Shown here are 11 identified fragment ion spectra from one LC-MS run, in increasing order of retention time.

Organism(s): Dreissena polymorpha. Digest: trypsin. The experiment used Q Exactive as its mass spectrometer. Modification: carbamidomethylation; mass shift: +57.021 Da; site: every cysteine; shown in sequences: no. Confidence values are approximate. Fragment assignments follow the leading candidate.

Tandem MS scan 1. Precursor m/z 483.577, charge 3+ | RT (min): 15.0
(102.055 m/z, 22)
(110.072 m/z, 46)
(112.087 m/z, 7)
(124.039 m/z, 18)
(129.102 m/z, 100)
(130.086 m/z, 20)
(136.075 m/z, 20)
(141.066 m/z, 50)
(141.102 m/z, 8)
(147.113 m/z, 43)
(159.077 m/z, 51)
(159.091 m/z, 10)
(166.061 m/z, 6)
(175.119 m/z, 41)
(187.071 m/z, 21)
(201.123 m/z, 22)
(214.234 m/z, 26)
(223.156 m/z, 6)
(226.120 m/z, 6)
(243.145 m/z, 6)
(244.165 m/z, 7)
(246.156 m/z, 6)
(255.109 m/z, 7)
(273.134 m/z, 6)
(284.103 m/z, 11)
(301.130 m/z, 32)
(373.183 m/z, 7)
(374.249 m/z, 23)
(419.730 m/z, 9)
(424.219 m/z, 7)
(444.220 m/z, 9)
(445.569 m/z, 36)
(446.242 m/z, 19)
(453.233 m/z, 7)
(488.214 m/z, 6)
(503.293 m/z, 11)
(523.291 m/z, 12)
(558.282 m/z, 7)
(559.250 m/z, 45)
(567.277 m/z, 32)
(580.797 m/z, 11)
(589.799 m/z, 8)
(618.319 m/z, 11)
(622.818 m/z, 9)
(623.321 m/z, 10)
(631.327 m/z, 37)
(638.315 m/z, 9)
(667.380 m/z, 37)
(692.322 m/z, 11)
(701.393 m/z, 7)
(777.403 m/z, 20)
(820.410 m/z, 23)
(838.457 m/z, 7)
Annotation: 147.113 (y1 +K); 374.249 (y3 +AR); 503.293 (y4 +E); 618.319 (y5 +D); 523.291 (y9++); 631.327 (y11++ +TD); 187.071 (b2 +GE); 559.250 (b5 +TDR); 129.102 (y1-H2O); 130.086 (y1-NH3); 243.145 (y4-H2O++); 622.818 (y11-NH3++); 159.077 (a2); 373.183 (int(TDR)); 102.055 (immonium E); 112.087 (immonium R-NH3); 623.321 (y11-NH3++ isotope)
Assignment: GETDRLGTDEARK with an M+1 precursor, probability 99%

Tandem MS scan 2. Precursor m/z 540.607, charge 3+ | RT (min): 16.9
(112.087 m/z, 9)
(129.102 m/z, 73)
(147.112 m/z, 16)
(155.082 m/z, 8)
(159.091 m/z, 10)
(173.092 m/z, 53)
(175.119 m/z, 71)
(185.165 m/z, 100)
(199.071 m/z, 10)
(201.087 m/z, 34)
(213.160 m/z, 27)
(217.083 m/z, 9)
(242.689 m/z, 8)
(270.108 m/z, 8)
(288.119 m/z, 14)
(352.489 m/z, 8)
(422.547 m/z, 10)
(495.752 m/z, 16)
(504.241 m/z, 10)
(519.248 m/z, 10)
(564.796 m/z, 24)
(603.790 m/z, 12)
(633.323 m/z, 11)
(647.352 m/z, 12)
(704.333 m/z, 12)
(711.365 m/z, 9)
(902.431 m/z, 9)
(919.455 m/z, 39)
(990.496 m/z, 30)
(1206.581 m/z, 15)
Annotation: 175.119 (y1 +R); 519.248 (y4 +NTE); 647.352 (y5 +K); 919.455 (y8 +GNT); 990.496 (y9 +A); 495.752 (y9++); 1206.581 (y11 +SE); 603.790 (y11++); 213.160 (b2 +LV); 902.431 (y8-NH3); 185.165 (a2); 173.092 (int(AE-CO)); 199.071 (int(ES-H2O)); 201.087 (int(AE)); 217.083 (int(ES)); 270.108 (int(AES-H2O)); 288.119 (int(AES)); 112.087 (immonium R-NH3)
Assignment: LVAESEAGNTKNTER with an M+1 precursor, probability 99%

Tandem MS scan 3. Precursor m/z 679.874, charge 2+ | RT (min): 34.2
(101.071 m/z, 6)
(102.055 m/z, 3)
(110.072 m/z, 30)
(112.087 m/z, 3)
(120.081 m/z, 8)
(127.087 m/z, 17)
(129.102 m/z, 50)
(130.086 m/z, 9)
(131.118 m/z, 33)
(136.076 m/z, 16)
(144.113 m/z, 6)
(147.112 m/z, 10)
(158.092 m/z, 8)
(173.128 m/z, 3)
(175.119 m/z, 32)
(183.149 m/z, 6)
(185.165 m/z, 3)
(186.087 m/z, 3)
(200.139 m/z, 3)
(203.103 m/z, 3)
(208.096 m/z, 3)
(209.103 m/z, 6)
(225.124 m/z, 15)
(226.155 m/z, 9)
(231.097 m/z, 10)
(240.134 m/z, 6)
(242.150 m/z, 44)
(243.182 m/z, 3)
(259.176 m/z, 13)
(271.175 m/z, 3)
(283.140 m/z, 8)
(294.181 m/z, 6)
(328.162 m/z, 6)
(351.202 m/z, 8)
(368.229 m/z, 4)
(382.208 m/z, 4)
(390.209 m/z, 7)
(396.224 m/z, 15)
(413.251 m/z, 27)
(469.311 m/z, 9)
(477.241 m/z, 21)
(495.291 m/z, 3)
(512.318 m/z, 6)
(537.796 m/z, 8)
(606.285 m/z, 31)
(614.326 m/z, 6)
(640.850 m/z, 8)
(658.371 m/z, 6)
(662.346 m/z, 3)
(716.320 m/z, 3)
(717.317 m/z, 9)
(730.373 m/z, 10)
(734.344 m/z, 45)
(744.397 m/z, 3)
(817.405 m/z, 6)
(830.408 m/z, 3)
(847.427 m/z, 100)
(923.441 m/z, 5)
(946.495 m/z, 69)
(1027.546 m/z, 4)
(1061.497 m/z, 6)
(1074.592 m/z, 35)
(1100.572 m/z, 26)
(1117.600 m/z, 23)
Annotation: 175.119 (y1 +R); 390.209 (y3 +SQ); 477.241 (y4 +S); 606.285 (y5 +E); 734.344 (y6 +Q); 847.427 (y7 +L); 946.495 (y8 +V); 1117.600 (y9 +K(carb)); 242.150 (b2 +LQ); 413.251 (b3 +K(carb)); 512.318 (b4 +V); 158.092 (y1-NH3); 717.317 (y6-NH3); 830.408 (y7-NH3); 1100.572 (y9-NH3); 614.326 (y10-H2O++); 225.124 (b2-NH3); 396.224 (b3-NH3); 495.291 (b4-NH3); 368.229 (b6-H2O++); 243.182 (int(K(carb)V-CO)); 271.175 (int(K(carb)V)); 101.071 (immonium Q); 102.055 (immonium E); 112.087 (immonium R-NH3)
Assignment: LQK(carb)VLQESSQR, probability 90%

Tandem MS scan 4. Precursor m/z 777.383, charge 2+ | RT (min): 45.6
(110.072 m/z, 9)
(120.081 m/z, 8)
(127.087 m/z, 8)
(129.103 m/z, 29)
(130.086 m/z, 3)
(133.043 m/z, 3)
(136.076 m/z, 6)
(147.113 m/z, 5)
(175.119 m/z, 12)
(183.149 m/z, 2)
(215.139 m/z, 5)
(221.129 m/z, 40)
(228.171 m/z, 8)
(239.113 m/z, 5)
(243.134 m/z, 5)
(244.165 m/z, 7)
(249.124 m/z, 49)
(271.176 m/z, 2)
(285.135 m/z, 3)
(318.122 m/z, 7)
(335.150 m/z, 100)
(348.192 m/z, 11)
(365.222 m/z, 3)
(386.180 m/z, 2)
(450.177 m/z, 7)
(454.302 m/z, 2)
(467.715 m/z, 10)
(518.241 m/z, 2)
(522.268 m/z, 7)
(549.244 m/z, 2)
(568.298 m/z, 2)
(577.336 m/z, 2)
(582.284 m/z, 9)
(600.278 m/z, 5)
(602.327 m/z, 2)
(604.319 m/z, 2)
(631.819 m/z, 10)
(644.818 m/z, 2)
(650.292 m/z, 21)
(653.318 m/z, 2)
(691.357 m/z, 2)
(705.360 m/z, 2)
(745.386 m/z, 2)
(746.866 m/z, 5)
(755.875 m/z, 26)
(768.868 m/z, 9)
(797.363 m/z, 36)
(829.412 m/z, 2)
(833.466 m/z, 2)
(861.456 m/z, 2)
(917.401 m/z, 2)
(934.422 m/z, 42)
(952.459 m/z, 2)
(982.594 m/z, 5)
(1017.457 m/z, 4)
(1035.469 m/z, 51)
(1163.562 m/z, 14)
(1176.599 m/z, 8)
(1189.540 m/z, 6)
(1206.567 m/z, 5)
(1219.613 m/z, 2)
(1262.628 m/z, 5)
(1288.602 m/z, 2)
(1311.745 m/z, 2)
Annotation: 175.119 (y1 +R); 335.150 (y2 +C); 450.177 (y3 +D); 549.244 (y4 +V); 650.292 (y5 +T); 797.363 (y6 +F); 934.422 (y7 +H); 467.715 (y7++); 1035.469 (y8 +T); 518.241 (y8++); 1206.567 (y9 +K(carb)); 653.318 (y10++ +V); 249.124 (b2 +TF); 348.192 (b3 +V); 1219.613 (b10); 318.122 (y2-NH3); 917.401 (y7-NH3); 1017.457 (y8-H2O); 1189.540 (y9-NH3); 1288.602 (y10-NH3); 602.327 (b5-H2O); 221.129 (a2); 768.868 (precursor-NH3++); 239.113 (int(TH)); 271.176 (int(VK(carb))); 285.135 (int(HF)); 386.180 (int(THF)); 110.072 (immonium H); 120.081 (immonium F); 133.043 (immonium C(cam))
Assignment: TFVK(carb)THFTVDCR, probability 85%

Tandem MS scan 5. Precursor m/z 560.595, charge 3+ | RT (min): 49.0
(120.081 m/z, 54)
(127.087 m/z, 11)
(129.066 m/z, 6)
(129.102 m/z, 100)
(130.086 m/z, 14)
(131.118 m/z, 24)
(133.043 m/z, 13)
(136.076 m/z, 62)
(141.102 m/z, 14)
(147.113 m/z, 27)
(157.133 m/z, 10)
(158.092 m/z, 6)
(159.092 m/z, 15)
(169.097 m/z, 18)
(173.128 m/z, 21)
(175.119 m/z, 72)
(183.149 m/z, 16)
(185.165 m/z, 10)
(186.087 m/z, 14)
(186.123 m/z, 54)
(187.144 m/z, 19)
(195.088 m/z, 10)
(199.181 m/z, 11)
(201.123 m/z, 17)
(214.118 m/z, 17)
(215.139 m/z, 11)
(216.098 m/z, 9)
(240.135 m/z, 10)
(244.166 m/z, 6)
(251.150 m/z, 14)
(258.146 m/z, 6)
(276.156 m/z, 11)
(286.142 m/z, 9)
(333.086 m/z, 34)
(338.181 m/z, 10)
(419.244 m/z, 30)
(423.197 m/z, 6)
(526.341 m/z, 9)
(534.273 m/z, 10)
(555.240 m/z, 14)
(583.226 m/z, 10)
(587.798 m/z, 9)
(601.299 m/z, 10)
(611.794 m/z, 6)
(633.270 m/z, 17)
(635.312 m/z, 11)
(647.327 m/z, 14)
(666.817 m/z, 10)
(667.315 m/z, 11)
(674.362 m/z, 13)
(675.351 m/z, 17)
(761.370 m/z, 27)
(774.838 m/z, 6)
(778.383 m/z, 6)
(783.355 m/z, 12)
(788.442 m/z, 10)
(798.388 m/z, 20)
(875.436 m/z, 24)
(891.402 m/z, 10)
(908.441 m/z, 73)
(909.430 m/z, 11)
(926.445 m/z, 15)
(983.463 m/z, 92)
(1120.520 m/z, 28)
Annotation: 175.119 (y1 +R); 419.244 (y3 +LM); 534.273 (y4 +D); 635.312 (y5 +T); 798.388 (y6 +Y); 926.445 (y7 +Q); 983.463 (y8 +G); 1120.520 (y9 +H); 783.355 (y13++); 158.092 (y1-NH3); 908.441 (y7-H2O); 909.430 (y7-NH3); 774.838 (y13-NH3++); 286.142 (int(GDI)); 333.086 (int(CGD)); 423.197 (int(GDIH)); 133.043 (immonium C(cam)); 136.076 (immonium Y)
Assignment: ICGDIHGQYTDLMR with an M+1 precursor, probability 99%

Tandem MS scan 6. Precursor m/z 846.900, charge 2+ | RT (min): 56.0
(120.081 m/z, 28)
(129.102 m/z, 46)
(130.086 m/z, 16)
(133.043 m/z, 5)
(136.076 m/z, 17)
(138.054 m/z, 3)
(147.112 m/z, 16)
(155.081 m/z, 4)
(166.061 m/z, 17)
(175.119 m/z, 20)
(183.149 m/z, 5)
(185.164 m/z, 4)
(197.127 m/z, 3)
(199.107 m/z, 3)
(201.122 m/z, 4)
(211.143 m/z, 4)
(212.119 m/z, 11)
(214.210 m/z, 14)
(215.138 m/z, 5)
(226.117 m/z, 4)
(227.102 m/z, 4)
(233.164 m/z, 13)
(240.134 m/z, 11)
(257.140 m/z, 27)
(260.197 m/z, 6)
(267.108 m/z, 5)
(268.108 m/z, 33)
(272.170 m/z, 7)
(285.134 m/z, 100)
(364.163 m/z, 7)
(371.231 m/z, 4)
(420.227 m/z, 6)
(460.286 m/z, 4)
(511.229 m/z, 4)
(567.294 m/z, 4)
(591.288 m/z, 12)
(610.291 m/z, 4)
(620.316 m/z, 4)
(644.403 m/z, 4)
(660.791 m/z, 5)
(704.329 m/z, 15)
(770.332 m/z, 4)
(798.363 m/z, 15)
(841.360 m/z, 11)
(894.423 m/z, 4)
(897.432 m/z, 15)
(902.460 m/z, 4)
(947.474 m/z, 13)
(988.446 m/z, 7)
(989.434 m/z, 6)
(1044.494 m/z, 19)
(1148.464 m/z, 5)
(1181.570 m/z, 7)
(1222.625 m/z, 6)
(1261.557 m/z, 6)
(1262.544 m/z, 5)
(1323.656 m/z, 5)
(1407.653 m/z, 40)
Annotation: 147.112 (y1 +K); 260.197 (y2 +L); 420.227 (y3 +C); 567.294 (y4 +F); 798.363 (y6 +CA); 897.432 (y7 +V); 1044.494 (y8 +F); 1181.570 (y9 +H); 591.288 (y9++); 1407.653 (y11 +PE); 704.329 (y11++); 285.134 (b2 +FH); 511.229 (b4 +PE); 894.423 (b7 +HFV); 129.102 (y1-H2O); 130.086 (y1-NH3); 257.140 (a2); 199.107 (int(PE-CO)); 227.102 (int(PE)); 267.108 (int(EH)); 364.163 (int(HPE)); 770.332 (int(PEHFVC)); 120.081 (immonium F); 133.043 (immonium C(cam))
Assignment: FHPEHFVCAFCLK with an M+1 precursor, probability 99%

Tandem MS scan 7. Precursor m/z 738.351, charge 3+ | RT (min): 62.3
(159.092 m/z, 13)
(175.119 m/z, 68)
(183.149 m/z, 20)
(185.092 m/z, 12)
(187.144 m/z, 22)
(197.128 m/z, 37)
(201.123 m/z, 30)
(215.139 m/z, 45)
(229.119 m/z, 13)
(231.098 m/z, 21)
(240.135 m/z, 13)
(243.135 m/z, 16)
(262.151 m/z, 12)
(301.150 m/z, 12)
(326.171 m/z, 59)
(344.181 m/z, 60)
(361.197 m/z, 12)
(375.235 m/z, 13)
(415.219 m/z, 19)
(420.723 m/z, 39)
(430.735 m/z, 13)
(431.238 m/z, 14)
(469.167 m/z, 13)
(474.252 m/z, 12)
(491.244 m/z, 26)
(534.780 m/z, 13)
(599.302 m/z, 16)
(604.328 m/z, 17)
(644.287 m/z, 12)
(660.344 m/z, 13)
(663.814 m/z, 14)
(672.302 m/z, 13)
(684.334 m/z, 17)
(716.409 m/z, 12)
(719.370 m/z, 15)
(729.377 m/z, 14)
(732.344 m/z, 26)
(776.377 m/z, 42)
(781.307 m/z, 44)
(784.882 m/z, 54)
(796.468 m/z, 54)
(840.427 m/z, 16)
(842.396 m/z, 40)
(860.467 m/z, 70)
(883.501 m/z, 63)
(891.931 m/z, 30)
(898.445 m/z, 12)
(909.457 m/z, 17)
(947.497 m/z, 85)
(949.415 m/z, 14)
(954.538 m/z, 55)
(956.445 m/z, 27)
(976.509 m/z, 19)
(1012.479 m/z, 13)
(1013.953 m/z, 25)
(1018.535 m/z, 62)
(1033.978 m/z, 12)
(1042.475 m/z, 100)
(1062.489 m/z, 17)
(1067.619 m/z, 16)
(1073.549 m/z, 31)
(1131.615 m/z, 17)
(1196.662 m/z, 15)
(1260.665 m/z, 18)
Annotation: 175.119 (y1 +R); 361.197 (y2 +W); 684.334 (y4 +HW); 840.427 (y5 +R); 420.723 (y5++); 534.780 (y7++ +ID); 599.302 (y8++ +E); 663.814 (y9++ +E); 784.882 (y11++ +IE); 842.396 (y12++ +D); 891.931 (y13++ +V); 956.445 (y14++ +E); 1013.953 (y15++ +D); 1042.475 (y16++ +G); 301.150 (b3 +KGD); 644.287 (b6 +EVD); 776.377 (y11-NH3++); 732.344 (precursor-NH3+++); 159.092 (immonium W)
Assignment: KGDEVDIEEEIDRHWWR with an M+1 precursor, probability 99%

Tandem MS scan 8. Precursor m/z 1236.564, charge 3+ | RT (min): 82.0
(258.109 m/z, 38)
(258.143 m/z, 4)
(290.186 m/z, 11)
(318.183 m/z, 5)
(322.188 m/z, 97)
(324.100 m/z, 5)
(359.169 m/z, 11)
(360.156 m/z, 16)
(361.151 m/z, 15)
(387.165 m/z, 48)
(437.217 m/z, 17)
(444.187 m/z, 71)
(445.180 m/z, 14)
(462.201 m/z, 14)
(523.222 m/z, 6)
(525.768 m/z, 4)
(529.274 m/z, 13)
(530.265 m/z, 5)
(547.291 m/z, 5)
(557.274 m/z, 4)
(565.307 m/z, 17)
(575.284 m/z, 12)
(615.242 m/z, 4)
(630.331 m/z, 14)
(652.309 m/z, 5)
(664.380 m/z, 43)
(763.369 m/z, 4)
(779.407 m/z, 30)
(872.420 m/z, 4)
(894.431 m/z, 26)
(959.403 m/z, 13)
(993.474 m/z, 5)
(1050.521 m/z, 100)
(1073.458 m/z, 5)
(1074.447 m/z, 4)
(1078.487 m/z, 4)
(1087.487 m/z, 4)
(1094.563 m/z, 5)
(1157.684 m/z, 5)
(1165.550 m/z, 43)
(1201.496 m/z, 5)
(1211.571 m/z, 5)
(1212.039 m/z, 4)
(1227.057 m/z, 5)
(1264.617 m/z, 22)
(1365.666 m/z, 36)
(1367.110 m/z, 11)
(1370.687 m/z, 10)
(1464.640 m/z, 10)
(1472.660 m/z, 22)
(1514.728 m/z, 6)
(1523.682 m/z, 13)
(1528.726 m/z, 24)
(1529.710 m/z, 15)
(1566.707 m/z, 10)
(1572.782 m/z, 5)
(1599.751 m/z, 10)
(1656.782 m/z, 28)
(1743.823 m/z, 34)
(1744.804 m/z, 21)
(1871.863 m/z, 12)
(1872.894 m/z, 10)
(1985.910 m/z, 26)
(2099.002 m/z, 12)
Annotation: 322.188 (y2 +FR); 437.217 (y3 +D); 565.307 (y4 +K); 664.380 (y5 +V); 779.407 (y6 +D); 894.431 (y7 +D); 1050.521 (y9 +GV); 525.768 (y9++); 1165.550 (y10 +D); 1264.617 (y11 +V); 1365.666 (y12 +T); 1528.726 (y13 +Y); 1599.751 (y14 +A); 1656.782 (y15 +G); 1743.823 (y16 +S); 872.420 (y16++); 1871.863 (y17 +Q); 1985.910 (y18 +N); 993.474 (y18++); 2099.002 (y19 +L); 1211.571 (y21++ +CY); 1472.660 (y25++); 1566.707 (y27++ +ST); 258.109 (b2 +EQ); 462.201 (b4 +FG); 575.284 (b5 +I); 763.369 (b7 +ST); 547.291 (y4-H2O); 387.165 (b3-H2O); 444.187 (b4-H2O); 445.180 (b4-NH3); 557.274 (b5-H2O); 258.143 (int(GIS)); 318.183 (int(FGI)); 324.100 (int(YC)); 360.156 (int(PDF)); 523.222 (int(PDFY))
Assignment: EQFGISTPDFYCYLNQSGAYTVDGVDDVKDFR with an M+1 precursor, probability 99%

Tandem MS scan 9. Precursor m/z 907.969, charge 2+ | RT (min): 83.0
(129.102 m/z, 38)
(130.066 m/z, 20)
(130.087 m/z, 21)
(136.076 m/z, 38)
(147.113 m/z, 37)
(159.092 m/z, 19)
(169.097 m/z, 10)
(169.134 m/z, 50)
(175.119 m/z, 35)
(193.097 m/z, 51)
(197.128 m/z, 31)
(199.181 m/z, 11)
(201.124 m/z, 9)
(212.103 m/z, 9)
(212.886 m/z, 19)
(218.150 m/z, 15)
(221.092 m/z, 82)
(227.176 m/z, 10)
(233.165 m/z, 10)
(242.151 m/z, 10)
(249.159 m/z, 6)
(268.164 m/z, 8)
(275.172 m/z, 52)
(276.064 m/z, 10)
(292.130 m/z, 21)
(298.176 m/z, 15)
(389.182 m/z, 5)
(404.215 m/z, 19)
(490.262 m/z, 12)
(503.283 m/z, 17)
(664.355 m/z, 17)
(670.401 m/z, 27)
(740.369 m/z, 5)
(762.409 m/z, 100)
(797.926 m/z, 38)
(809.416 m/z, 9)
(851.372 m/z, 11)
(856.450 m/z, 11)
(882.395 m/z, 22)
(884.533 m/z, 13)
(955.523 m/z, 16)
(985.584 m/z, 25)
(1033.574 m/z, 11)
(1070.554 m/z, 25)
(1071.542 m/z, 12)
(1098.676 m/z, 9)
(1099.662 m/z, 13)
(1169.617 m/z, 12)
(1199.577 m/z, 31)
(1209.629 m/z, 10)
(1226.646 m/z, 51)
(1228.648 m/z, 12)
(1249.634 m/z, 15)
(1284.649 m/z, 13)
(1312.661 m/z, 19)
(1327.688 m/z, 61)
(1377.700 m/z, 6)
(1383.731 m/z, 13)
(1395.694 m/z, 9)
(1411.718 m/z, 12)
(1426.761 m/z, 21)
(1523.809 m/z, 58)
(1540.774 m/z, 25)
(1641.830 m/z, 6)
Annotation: 147.113 (y1 +K); 218.150 (y2 +A); 275.172 (y3 +G); 404.215 (y4 +E); 503.283 (y5 +V); 1070.554 (y10); 1169.617 (y11 +V); 1226.646 (y12 +G); 1327.688 (y13 +T); 664.355 (y13++); 1426.761 (y14 +V); 1523.809 (y15 +P); 762.409 (y15++); 797.926 (y16++ +A); 221.092 (b2 +GY); 292.130 (b3 +A); 389.182 (b4 +P); 882.395 (b9); 1199.577 (b12 +VFA); 1312.661 (b13 +I); 1411.718 (b14 +V); 1540.774 (b15 +E); 129.102 (y1-H2O); 130.087 (y1-NH3); 201.124 (y2-NH3); 193.097 (a2); 1383.731 (a14); 169.097 (int(AP)); 169.134 (int(PV-CO)); 197.128 (int(PV)); 268.164 (int(APV)); 298.176 (int(PVT)); 136.076 (immonium Y)
Assignment: GYAPVTGVDVFAIVEGAK + a sodium ion in place of a proton (+21.982 Da) (site open), probability 90%

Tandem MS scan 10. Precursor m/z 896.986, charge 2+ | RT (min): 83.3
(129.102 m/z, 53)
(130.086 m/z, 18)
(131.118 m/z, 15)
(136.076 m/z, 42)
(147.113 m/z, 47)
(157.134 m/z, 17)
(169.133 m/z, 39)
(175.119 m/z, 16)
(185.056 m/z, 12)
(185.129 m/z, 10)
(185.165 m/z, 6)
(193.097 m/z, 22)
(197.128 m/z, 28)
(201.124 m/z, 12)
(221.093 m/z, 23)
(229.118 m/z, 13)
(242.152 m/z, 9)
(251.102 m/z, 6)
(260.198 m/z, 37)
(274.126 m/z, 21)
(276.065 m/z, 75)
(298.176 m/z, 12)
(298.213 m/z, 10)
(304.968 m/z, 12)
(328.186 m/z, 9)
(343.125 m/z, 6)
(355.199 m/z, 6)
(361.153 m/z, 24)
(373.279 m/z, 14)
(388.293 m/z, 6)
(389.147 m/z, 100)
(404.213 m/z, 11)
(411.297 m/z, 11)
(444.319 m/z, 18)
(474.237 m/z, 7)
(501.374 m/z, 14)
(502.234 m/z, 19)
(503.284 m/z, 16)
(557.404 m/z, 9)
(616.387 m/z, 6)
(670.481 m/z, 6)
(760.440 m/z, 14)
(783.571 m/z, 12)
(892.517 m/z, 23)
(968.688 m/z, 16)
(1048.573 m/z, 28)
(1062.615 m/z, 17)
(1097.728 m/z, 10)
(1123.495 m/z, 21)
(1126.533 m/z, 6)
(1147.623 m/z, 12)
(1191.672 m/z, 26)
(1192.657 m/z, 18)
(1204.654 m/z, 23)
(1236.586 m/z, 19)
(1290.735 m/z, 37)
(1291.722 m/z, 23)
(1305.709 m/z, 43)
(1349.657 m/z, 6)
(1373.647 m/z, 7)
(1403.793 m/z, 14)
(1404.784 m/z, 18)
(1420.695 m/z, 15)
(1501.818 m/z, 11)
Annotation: 147.113 (y1 +K); 260.198 (y2 +L); 388.293 (y3 +K); 501.374 (y4 +L); 892.517 (y7 +FED); 1062.615 (y9 +AV); 1191.672 (y10 +E); 1290.735 (y11 +V); 276.065 (b2 +CD); 389.147 (b3 +I); 502.234 (b4 +I); 129.102 (y1-H2O); 130.086 (y1-NH3); 361.153 (a3); 474.237 (a4)
Assignment: CDIIVEAVFEDLKLK with an M+1 precursor, probability 99%

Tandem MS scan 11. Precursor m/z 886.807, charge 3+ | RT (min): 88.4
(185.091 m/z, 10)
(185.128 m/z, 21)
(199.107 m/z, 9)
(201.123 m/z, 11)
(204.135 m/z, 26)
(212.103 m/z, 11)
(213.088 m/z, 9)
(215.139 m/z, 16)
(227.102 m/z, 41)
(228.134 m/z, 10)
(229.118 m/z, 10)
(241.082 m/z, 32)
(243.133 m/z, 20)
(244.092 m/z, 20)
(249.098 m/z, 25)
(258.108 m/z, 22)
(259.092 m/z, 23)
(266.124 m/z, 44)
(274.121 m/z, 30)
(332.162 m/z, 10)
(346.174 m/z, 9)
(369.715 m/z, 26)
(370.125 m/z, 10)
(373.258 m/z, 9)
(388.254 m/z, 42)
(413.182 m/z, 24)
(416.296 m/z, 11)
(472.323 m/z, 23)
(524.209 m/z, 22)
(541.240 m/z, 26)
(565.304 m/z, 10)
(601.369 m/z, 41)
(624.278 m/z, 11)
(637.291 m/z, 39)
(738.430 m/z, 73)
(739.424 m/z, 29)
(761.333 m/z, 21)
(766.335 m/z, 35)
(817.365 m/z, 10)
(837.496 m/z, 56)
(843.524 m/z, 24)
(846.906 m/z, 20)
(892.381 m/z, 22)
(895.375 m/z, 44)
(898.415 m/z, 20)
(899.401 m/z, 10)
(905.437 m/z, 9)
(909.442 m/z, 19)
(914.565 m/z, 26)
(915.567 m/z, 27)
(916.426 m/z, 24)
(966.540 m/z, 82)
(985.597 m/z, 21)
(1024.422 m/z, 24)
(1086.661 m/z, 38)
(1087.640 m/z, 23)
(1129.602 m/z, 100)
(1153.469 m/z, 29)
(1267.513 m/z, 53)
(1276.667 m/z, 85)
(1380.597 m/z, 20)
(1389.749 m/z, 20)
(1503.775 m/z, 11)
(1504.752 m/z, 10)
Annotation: 204.135 (y2 +GK); 388.254 (y4 +AL); 843.524 (y9); 914.565 (y10 +A); 985.597 (y11 +A); 1086.661 (y12 +T); 243.133 (b2 +EL); 817.365 (b7); 916.426 (b8 +V); 898.415 (b8-H2O); 899.401 (b8-NH3); 215.139 (a2); 915.567 (y10 isotope)
Assignment: ELTQETDVIPEWQTAASGVLVALGK with an M+3 precursor, probability 90%